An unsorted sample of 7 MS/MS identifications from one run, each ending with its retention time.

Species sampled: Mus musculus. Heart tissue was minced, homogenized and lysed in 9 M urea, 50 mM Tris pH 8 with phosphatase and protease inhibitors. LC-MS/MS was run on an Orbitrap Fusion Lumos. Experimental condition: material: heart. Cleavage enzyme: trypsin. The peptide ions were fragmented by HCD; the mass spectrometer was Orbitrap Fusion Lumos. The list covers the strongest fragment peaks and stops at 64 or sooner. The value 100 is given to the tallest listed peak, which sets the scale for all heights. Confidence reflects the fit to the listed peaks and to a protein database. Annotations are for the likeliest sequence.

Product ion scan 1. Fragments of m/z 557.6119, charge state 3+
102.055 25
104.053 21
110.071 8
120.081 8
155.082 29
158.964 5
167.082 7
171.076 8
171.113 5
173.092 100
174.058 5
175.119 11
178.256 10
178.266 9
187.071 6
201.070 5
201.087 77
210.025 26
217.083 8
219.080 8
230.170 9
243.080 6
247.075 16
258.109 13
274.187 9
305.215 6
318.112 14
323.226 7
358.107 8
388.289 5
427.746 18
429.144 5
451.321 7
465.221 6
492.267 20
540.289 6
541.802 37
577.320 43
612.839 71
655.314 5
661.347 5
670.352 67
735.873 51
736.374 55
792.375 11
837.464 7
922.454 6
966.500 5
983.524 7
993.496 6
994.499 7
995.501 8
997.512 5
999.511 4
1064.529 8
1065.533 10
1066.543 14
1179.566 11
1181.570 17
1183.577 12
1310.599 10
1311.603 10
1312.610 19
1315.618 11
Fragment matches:
mz,ion
175.119,y1 +R
427.746,y4++ +SC[+57.0215]K[+304.2071]
983.524,y5 +E
492.267,y5++
541.802,y6++ +V
577.320,y7++ +A
612.839,y8++ +A
670.352,y9++ +D
735.873,y10++ +M
201.087,b2 +AE
837.464,y4-NH3
966.500,y5-NH3
661.347,y9-H2O++
429.144,b4-H2O
173.092,a2
171.113,int AV
187.071,int DA
217.083,int ES
219.080,int MD-CO
247.075,int MD
258.109,int DAA
318.112,int MDA
102.055,immonium E
104.053,immonium M
305.215,cleaved tag
736.374,y10++ M+1
Interpretation: AEMDAAVESC[+57.0215]K[+304.2071]R
Conf.: 99%
Eluted at 18.9 min

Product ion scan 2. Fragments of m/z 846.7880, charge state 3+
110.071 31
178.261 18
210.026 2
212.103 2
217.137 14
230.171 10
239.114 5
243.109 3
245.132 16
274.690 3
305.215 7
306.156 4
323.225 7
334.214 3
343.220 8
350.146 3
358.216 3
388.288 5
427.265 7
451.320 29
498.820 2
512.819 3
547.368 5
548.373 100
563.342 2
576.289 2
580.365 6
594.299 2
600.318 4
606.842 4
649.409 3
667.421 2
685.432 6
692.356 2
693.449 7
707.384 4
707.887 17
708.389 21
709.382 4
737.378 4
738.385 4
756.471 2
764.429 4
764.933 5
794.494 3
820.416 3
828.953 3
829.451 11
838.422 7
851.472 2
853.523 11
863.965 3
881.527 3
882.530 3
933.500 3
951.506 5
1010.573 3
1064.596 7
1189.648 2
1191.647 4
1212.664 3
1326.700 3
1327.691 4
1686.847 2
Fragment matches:
mz,ion
451.320,y1 +K[+304.2071]
548.373,y2 +P
274.690,y2++
685.432,y3 +H
343.220,y3++
756.471,y4 +A
853.523,y5 +P
427.265,y5++
1212.664,y9
606.842,y9++
1327.691,y10 +D
245.132,b2 +ML
358.216,b3 +I
600.318,b5 +NQ
737.378,b6 +H
838.422,b7 +T
951.506,b8 +L
1064.596,b9 +I
1326.700,b11 +FD
692.356,b12++ +G
667.421,y3-H2O
820.416,b7-H2O
933.500,b8-H2O
217.137,a2
709.382,a6
212.103,int NP
239.114,int HT
243.109,int NQ
306.156,int PAH
110.071,immonium H
305.215,cleaved tag
Interpretation: MLINQHTLIFDGSTNPAHPK[+304.2071]
Conf.: 99%
Eluted at 54.8 min

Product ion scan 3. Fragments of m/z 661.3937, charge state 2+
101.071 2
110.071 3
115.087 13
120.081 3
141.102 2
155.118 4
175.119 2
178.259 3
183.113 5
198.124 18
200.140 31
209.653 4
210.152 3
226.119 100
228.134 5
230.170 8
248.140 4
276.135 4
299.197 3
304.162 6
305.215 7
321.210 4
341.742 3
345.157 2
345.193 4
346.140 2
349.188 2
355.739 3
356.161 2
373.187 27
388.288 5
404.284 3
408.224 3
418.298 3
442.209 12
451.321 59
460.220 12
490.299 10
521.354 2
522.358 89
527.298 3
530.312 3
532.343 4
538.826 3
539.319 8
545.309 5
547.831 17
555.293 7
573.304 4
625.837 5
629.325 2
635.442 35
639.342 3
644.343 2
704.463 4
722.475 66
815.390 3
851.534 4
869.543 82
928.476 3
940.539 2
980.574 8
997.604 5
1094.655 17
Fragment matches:
mz,ion
451.321,y1 +K[+304.2071]
522.358,y2 +A
635.442,y3 +L
722.475,y4 +S
869.543,y5 +F
997.604,y6 +Q
1094.655,y7 +P
547.831,y7++
228.134,b2 +NI
704.463,y4-H2O
851.534,y5-H2O
980.574,y6-NH3
490.299,y6-H2O++
538.826,y7-H2O++
539.319,y7-NH3++
200.140,a2
198.124,int PQ-CO
226.119,int PQ
248.140,int QF-CO
276.135,int QF
373.187,int PQF
460.220,int PQFS
573.304,int PQFSL
644.343,int PQFSLA
101.071,immonium Q
120.081,immonium F
305.215,cleaved tag
Interpretation: NIPQFSLAK[+304.2071]
Conf.: 99%
Eluted at 59.6 min

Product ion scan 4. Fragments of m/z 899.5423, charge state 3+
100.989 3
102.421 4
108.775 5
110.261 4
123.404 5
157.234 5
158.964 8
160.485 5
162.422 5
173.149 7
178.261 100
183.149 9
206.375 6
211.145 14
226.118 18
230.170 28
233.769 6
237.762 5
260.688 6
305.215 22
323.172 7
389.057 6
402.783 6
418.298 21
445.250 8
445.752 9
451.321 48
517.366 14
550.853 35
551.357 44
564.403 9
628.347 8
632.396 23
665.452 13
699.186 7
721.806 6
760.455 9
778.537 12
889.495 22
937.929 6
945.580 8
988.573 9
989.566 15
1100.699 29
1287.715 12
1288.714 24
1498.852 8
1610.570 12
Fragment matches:
mz,ion
451.321,y1 +K[+304.2071]
564.403,y2 +I
665.452,y3 +T
778.537,y4 +L
1100.699,y7 +PPQ
550.853,y7++
418.298,b1 +[+304.2071]-L
517.366,b2 +V
632.396,b3 +N[+0.9840]
760.455,b4 +Q
889.495,b5 +E
988.573,b6 +V
1287.715,b9 +LAD
323.172,int PPQ
305.215,cleaved tag
551.357,y7++ M+1
Interpretation: [+304.2071]-LVN[+0.9840]QEVLADPLVPPQLTIK[+304.2071]
Conf.: 98%
Eluted at 104.4 min

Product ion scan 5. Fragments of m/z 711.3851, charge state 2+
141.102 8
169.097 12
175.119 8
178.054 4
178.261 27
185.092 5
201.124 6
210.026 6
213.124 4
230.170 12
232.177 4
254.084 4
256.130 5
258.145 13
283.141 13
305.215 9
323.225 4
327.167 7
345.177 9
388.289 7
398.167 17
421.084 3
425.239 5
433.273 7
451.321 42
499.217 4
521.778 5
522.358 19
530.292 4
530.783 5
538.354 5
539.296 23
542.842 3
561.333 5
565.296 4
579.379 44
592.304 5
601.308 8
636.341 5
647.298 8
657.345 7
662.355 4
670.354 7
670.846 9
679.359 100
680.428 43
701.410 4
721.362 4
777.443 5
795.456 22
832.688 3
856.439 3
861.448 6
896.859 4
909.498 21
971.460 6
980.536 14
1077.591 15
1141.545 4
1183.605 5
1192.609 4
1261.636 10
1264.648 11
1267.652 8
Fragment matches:
mz,ion
451.321,y1 +K[+304.2071]
522.358,y2 +A
579.379,y3 +G
680.428,y4 +T
795.456,y5 +D
909.498,y6 +N
980.536,y7 +A
1077.591,y8 +P
539.296,y8++
258.145,b3 +SGL
345.177,b4 +S
777.443,y5-H2O
530.292,y8-H2O++
530.783,y8-NH3++
327.167,b4-H2O
141.102,int PA-CO
169.097,int PA
185.092,int SP
201.124,int LS
256.130,int SPA
283.141,int PAN
398.167,int PAND
499.217,int PANDT
305.215,cleaved tag
Interpretation: SGLSPANDTGAK[+304.2071]
Conf.: 99%
Eluted at 19.1 min

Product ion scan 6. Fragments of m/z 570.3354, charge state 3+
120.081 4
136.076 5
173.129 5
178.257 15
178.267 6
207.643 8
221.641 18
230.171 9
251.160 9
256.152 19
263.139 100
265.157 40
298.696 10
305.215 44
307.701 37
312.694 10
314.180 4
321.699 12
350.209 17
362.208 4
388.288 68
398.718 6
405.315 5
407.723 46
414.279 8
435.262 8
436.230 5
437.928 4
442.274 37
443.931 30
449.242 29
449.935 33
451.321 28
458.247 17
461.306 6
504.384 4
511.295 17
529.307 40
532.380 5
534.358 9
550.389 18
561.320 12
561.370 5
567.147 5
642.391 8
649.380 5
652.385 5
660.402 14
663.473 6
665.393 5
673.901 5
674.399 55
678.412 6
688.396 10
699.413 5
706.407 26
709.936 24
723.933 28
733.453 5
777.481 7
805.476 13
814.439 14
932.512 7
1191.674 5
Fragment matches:
mz,ion
263.139,y2 +PF
362.208,y3 +V
442.274,b1 +[+304.2071]-H
221.641,b1++
529.307,b2 +S
265.157,b2++
642.391,b3 +I
321.699,b3++
699.413,b4 +G
350.209,b4++
814.439,b5 +D
407.723,b5++
458.247,b6++ +T
674.399,b7++ +K[+304.2071]
723.933,b8++ +V
777.481,y4-NH3
511.295,b2-H2O
256.152,b2-H2O++
312.694,b3-H2O++
398.718,b5-H2O++
449.242,b6-H2O++
665.393,b7-H2O++
414.279,a1
504.384,int K[+304.2071]V-CO
532.380,int K[+304.2071]V
534.358,int TK[+304.2071]
649.380,int DTK[+304.2071]
706.407,int GDTK[+304.2071]
120.081,immonium F
305.215,cleaved tag
Interpretation: [+304.2071]-HSIGDTK[+304.2071]VPF
Conf.: 99%
Eluted at 53.1 min

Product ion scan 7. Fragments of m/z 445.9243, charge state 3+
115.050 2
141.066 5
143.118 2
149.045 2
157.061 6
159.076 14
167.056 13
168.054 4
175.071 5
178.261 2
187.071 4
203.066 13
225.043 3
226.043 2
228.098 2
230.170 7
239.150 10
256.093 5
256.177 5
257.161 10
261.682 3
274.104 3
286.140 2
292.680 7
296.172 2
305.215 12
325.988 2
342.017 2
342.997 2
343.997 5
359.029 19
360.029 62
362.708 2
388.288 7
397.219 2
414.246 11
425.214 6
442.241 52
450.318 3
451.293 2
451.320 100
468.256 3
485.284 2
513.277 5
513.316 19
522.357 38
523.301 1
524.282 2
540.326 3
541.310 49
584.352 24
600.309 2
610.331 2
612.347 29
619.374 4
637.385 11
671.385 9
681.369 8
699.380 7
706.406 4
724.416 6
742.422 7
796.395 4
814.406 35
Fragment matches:
mz,ion
451.320,y1 +K[+304.2071]
522.357,y2 +A
261.682,y2++
637.385,y3 +D
724.416,y4 +S
362.708,y4++
256.177,b2 +VR
442.241,b4 +GE
541.310,b5 +V
612.347,b6 +A
699.380,b7 +S
814.406,b8 +D
619.374,y3-H2O
706.406,y4-H2O
610.331,y9-NH3++
239.150,b2-NH3
296.172,b3-NH3
425.214,b4-NH3
523.301,b5-H2O
524.282,b5-NH3
681.369,b7-H2O
796.395,b8-H2O
414.246,a4
513.316,a5
584.352,a6
671.385,a7
141.066,int AS-H2O
159.076,int AS
175.071,int SD-CO
187.071,int GE
203.066,int SD
256.093,int ASD-H2O
274.104,int ASD
286.140,int GEV
305.215,cleaved tag
Interpretation: VRGEVASDAK[+304.2071]
Conf.: 99%
Eluted at 10.7 min